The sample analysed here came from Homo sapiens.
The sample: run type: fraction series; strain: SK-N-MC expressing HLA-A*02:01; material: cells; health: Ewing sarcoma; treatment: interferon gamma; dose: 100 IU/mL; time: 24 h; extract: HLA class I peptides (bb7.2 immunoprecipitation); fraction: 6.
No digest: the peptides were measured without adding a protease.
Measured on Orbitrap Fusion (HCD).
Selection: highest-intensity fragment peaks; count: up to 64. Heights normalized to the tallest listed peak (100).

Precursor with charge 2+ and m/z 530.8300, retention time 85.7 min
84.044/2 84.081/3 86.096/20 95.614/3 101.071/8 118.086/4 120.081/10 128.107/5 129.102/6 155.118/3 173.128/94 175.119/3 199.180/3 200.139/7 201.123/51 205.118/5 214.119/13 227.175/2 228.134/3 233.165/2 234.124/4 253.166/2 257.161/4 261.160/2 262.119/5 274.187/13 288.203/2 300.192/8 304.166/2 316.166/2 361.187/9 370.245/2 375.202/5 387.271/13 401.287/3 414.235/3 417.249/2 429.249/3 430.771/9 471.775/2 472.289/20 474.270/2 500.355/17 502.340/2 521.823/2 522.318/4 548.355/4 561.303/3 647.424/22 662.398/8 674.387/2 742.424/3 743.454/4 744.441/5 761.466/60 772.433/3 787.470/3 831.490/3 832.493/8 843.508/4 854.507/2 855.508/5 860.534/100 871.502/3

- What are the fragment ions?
  118.086 y1 +V | 274.187 y2 +R | 387.271 y3 +I | 500.355 y4 +L | 647.424 y5 +F | 761.466 y6 +N | 860.534 y7 +V | 430.771 y7²⁺ | 201.123 b2 +TV | 300.192 b3 +V | 414.235 b4 +N | 561.303 b5 +F | 674.387 b6 +L | 787.470 b7 +I | 472.289 b8²⁺ +R | 257.161 y2-NH3 | 370.245 y3-NH3 | 744.441 y6-NH3 | 843.508 y7-NH3 | 173.128 a2 | 521.823 parent-H2O²⁺ | 522.318 parent-NH3²⁺ | 199.180 int(LI-CO) | 214.119 int(VN) | 227.175 int(LI) | 233.165 int(FL-CO) | 234.124 int(NF-CO) | 261.160 int(FL) | 262.119 int(NF) | 361.187 int(VNF) | 375.202 int(NFL) | 474.270 int(VNFL) | 86.096 Imm-L/I | 120.081 Imm-F

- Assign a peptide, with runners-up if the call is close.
  TVVNFLIRV (99%)

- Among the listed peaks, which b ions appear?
  b2, b3, b4, b5, b6, b7 and b8.

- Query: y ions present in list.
  y1, y2, y3, y4, y5, y6 and y7.

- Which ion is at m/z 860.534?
  The identity of the m/z 860.534 peak is y7: the last 7 residues (VNFLIRV), charge 1+.

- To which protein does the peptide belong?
  Transformation/transcription domain-associated protein (TRRAP, Q9Y4A5), residues 2096 to 2104.